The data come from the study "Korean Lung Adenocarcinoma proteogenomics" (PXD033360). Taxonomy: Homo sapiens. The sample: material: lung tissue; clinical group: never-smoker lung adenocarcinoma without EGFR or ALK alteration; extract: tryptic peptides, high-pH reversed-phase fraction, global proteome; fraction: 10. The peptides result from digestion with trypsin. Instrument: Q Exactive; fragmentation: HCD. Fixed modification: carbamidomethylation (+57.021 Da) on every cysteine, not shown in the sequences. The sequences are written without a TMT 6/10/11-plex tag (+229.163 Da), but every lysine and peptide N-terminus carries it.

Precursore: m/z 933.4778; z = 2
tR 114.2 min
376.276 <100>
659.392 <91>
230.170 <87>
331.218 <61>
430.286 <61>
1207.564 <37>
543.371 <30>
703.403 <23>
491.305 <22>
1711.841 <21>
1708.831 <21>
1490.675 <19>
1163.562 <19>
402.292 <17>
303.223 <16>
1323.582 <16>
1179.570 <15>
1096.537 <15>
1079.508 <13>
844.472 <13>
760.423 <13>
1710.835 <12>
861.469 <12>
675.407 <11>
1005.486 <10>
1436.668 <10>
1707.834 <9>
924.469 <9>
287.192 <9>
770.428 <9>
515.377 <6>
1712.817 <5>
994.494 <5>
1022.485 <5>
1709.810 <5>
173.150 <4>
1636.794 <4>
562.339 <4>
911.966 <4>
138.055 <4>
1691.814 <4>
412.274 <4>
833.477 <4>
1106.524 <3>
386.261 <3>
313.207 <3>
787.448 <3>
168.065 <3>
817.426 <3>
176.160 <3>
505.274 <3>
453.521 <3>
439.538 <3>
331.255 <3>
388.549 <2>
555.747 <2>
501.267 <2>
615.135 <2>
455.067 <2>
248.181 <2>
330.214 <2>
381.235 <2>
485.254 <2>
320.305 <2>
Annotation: no assignments
Peptide: unidentified